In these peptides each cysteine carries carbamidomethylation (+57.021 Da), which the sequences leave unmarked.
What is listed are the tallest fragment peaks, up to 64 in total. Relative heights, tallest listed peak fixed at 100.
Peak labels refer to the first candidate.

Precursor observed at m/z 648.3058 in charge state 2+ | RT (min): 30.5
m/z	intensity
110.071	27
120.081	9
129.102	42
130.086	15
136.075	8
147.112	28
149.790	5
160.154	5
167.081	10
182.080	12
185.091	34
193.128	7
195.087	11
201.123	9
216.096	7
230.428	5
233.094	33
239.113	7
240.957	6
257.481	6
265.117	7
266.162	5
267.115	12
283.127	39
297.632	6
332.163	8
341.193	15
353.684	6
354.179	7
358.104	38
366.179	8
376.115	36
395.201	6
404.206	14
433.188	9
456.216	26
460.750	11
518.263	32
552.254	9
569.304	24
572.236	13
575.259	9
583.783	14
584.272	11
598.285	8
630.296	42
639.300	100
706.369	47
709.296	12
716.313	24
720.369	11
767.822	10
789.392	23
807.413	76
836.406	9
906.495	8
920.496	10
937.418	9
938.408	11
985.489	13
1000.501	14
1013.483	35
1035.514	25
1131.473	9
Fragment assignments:
ion	m/z
y1 +K	147.11
y3 +GH	341.19
y4 +D	456.22
y5 +L	569.30
y6 +H	706.37
y6^2	353.68
y7 +T	807.41
y7^2	404.21
y8 +I	920.50
y8^2	460.75
y9 +D	1035.51
y9^2	518.26
y10^2 +M	583.78
b3 +EMD	376.12
b10^2	575.26
y1-18	129.10
y1-17	130.09
y2-18	266.16
y7-18	789.39
y7-18^2	395.20
b3-18	358.10
b5-18	572.24
b6-18	709.30
b8-18	937.42
b10-18	1131.47
a2	233.09
precursor-18^2	639.30
internal GH	195.09
internal TH	239.11
internal HLD	366.18
imm. H	110.07
Best hit: EMDITHLDGHK [high, 99%]
Mass error: -0.4 ppm; Intensity explained: 64%; Species: Homo sapiens; Measured neutral mass: 1294.597 Da; Order not fixed by the main ion series: G9-H10

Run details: Organism: Homo sapiens. Fragmentation = HCD.